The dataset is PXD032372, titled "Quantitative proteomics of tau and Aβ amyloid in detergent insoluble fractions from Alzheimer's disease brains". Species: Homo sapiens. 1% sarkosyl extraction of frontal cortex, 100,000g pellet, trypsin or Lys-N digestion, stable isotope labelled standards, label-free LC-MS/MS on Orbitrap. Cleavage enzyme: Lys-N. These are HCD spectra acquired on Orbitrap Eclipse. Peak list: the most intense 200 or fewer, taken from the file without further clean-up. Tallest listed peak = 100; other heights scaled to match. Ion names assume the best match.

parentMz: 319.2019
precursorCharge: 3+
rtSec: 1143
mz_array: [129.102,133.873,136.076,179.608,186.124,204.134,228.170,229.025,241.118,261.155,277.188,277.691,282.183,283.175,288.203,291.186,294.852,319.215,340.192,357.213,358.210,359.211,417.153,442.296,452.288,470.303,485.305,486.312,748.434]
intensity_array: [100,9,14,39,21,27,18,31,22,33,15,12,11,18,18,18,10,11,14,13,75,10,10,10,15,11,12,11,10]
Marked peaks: 358.210 is y4, 179.608 is y4^2+, 261.155 is y3, 204.134 is y2, 241.118 is b2-NH3, 186.124 is y2-H2O, 228.170 is int. VK, 283.175 is int. PGK, 291.186 is b5-NH3^2+, 357.213 is b3, 485.305 is b4, 359.211 is y4 isotope
Best candidate: KEVKLPGKG
Estimated confidence: 99%
Mods: none
Chemical formula: C43H78N12O12
Calculated monoisotopic mass: 954.5862 Da
Bonds covered: 5 of 8
Order not fixed by the main ion series: K1-V3, K8-G9